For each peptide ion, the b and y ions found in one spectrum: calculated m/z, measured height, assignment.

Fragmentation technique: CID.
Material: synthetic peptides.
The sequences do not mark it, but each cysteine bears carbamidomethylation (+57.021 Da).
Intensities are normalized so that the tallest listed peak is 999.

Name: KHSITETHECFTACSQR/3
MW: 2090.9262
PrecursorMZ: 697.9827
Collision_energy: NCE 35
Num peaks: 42
266.161 39 b2
284.166 15 b5++
303.178 8 y2
311.142 2 y5++
353.193 8 b3
361.666 1 y6++
390.210 35 y3
399.211 2 b7++
435.200 11 y7++
466.277 31 b4
467.741 39 b8++
515.216 11 y8++
532.262 89 b9++
550.240 101 y4
567.325 21 b5
579.737 13 y9++
612.277 84 b10++
621.277 92 y5
648.266 84 y10++
685.812 67 b11++
698.790 2 y11++
722.325 131 y6
736.335 43 b12++
763.312 36 y12++
771.854 22 b13++
797.415 17 b7
813.835 115 y13++
851.869 20 b14++
869.393 115 y7
870.377 229 y14++
913.893 999 y15++
934.474 42 b8
959.415 22 b16++
982.423 791 y16++
1029.424 164 y8
1063.517 18 b9
1158.467 110 y9
1223.547 4 b10
1295.526 13 y10
1370.616 1 b11
1396.573 4 y11
1542.701 1 b13

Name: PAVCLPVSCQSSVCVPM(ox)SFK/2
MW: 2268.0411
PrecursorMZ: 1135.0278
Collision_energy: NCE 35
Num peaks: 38
381.213 26 y3
428.196 74 b4
528.249 9 y4
541.280 212 b5
625.301 811 y5
638.333 24 b6
643.299 7 y11++
723.315 2 y12++
724.370 87 y6
737.401 141 b7
766.831 1 y13++
816.365 2 y14++
824.433 57 b8
864.891 127 y15++
884.400 372 y7
921.433 70 y16++
983.469 106 y8
984.464 58 b9
1001.449 64 y17++
1050.983 39 y18++
1070.501 139 y9
1086.501 15 y19++
1112.523 117 b10
1157.533 131 y10
1199.555 77 b11
1285.592 69 y11
1286.587 91 b12
1385.655 166 b13
1445.622 131 y12
1532.654 380 y13
1545.686 113 b14
1631.723 34 y14
1644.754 688 b15
1728.775 999 y15
1741.807 7 b16
1841.859 95 y16
1888.842 24 b17
1975.874 14 b18

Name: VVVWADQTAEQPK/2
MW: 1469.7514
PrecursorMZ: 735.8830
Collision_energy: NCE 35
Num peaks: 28
244.166 270 y2
298.213 129 b3
337.179 3 y6++
372.224 225 y3
401.209 3 y7++
458.722 3 y8++
484.292 147 b4
494.241 4 y9++
501.267 237 y4
555.329 218 b5
572.304 245 y5
587.280 453 y10++
636.815 999 y11++
670.356 96 b6
673.352 266 y6
686.349 25 y12++
798.414 126 b7
801.410 162 y7
899.462 174 b8
916.437 664 y8
970.499 198 b9
987.474 755 y9
1099.542 423 b10
1173.553 659 y10
1227.600 661 b11
1272.622 177 y11
1324.653 14 b12
1371.690 2 y12

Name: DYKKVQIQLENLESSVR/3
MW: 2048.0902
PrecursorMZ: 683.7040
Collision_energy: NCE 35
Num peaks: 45
268.147 4 b4++
274.187 23 y2
279.098 47 b2
289.151 2 y5++
345.693 3 y6++
361.219 83 y3
381.711 18 b6++
402.714 13 y7++
407.193 33 b3
438.253 42 b7++
448.251 488 y4
467.235 55 y8++
502.282 95 b8++
523.777 44 y9++
535.287 82 b4
558.824 107 b9++
577.294 999 y5
587.807 53 y10++
623.346 217 b10++
634.356 185 b5
644.349 94 y11++
690.378 284 y6
708.378 87 y12++
736.909 238 b12++
757.912 32 y13++
762.414 125 b6
801.430 144 b13++
804.421 803 y7
821.960 238 y14++
844.946 28 b14++
875.499 185 b7
886.007 451 y15++
888.462 29 b15++
933.464 672 y8
937.997 70 b16++
967.539 48 y16++
1003.557 86 b8
1046.548 469 y9
1116.641 40 b9
1174.606 79 y10
1245.684 34 b10
1287.690 18 y11
1359.727 6 b11
1415.749 1 y12
1514.817 4 y13

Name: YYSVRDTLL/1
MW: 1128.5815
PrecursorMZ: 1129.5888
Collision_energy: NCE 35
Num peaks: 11
414.166 98 b3
461.261 13 y4
513.234 21 b4
617.362 125 y5
669.336 598 b5
716.430 179 y6
784.362 999 b6
803.462 191 y7
885.410 351 b7
966.525 61 y8
998.494 830 b8

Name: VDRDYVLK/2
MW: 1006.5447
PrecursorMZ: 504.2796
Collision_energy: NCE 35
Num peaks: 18
147.113 73 y1
215.103 6 b2
260.197 242 y2
325.151 4 b5++
359.265 33 y3
371.204 29 b3
374.685 9 b6++
397.232 759 y6++
431.227 3 b7++
454.745 20 y7++
486.231 417 b4
522.329 279 y4
637.356 41 y5
649.294 112 b5
748.362 828 b6
793.457 7 y6
861.446 999 b7
908.484 6 y7

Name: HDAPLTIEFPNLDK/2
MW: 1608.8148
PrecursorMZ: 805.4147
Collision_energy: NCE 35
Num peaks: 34
253.093 179 b2
262.140 19 y2
324.130 176 b3
375.224 29 y3
421.183 11 b4
488.261 2 y8++
489.267 13 y4
512.759 4 b9++
534.267 65 b5
538.785 1 y9++
561.285 10 b10++
586.320 286 y5
618.306 10 b11++
635.315 36 b6
643.853 40 y11++
674.848 19 b12++
679.372 67 y12++
732.362 13 b13++
733.388 324 y6
736.885 13 y13++
748.399 130 b7
862.430 265 y7
877.441 228 b8
975.515 183 y8
1024.510 270 b9
1076.562 167 y9
1121.563 5 b10
1189.646 44 y10
1235.605 27 b11
1286.699 999 y11
1348.690 53 b12
1357.736 546 y12
1463.717 110 b13
1472.763 131 y13

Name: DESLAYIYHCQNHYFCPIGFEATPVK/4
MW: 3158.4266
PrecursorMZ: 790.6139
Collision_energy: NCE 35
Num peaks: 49
245.077 20 b2
246.181 27 y2
258.163 2 y5++
332.109 31 b3
343.234 77 y3
396.219 67 y7++
424.729 42 y8++
444.282 72 y4
445.193 51 b4
481.271 7 y9++
515.319 158 y5
516.230 75 b5
529.798 146 y10++
544.568 12 b13+++
593.956 13 y15+++
609.813 61 y11++
636.642 8 y16+++
644.361 246 y6
683.347 56 y12++
690.798 26 b11++
701.289 266 b16+++
733.640 204 b17+++
735.672 42 y18+++
747.820 36 b12++
764.879 41 y13++
771.335 427 b18+++
816.349 9 b13++
833.408 33 y14++
848.451 999 y8
882.075 205 y21+++
882.379 205 b21+++
890.430 11 y15++
906.058 433 b22+++
939.741 59 b23+++
954.459 19 y16++
955.441 14 b8
961.535 65 y9
971.415 104 b15++
972.460 401 y24+++
1005.114 43 b25+++
1015.474 20 y25+++
1058.588 44 y10
1092.500 28 b9
1103.004 33 y18++
1241.078 5 y20++
1322.609 3 y21++
1323.065 3 b21++
1358.128 5 y22++
1409.107 7 b23++

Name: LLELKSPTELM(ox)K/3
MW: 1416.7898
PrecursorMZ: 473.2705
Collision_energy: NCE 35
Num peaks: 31
147.113 5 y1
147.578 5 y2++
204.120 1 y3++
227.175 999 b2
268.641 2 y4++
294.148 8 y2
299.202 8 b5++
342.718 9 b6++
356.218 162 b3
367.691 93 y6++
391.245 12 b7++
407.232 40 y3
411.207 71 y7++
441.768 45 b8++
475.255 5 y8++
506.290 12 b9++
531.797 547 y9++
536.275 64 y4
562.832 10 b10++
636.349 11 b11++
637.323 27 y5
652.860 899 y11++
684.429 34 b6
734.375 75 y6
781.482 3 b7
821.407 92 y7
882.529 3 b8
949.502 5 y8
1011.572 2 b9
1062.586 1 y9
1124.656 1 b10

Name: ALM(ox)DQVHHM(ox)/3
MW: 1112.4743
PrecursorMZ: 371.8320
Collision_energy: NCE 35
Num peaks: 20
152.060 1 y2++
166.053 35 y1
185.128 77 b2
220.589 3 y3++
270.123 4 y4++
303.112 10 y2
332.164 12 b3
334.153 15 y5++
391.666 99 y6++
406.192 3 b7++
440.171 23 y3
447.191 13 b4
465.184 999 y7++
521.726 83 y8++
539.240 6 y4
575.249 4 b5
667.298 3 y5
674.318 1 b6
782.325 4 y6
811.377 1 b7

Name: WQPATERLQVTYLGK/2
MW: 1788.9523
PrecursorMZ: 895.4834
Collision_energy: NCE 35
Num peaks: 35
315.145 78 b2
317.218 57 y3
404.732 6 y7++
412.198 3 b3
435.217 4 b7++
461.274 6 y8++
480.282 73 y4
483.235 10 b4
539.324 15 y9++
581.329 135 y5
584.283 18 b5
605.322 16 b10++
654.370 16 y11++
680.398 60 y6
713.325 30 b6
737.378 33 b12++
738.414 999 y13++
793.920 61 b13++
802.444 22 y14++
808.456 38 y7
822.431 31 b14++
869.426 40 b7
921.540 25 y8
982.510 29 b8
1077.641 64 y9
1110.569 63 b9
1206.684 27 y10
1209.637 120 b10
1307.732 40 y11
1310.685 67 b11
1378.769 17 y12
1473.749 65 b12
1475.822 327 y13
1586.833 76 b13
1643.854 17 b14

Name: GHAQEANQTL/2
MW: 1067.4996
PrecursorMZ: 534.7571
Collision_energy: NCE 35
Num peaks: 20
195.088 10 b2
233.150 172 y2
262.117 1 b5++
266.125 8 b3
361.208 46 y3
394.183 49 b4
418.686 37 b8++
469.210 999 b9++
475.251 100 y4
506.246 7 y9++
523.226 56 b5
546.288 22 y5
594.263 150 b6
675.331 31 y6
708.306 93 b7
803.389 6 y7
836.365 295 b8
874.427 2 y8
937.412 26 b9
1011.485 1 y9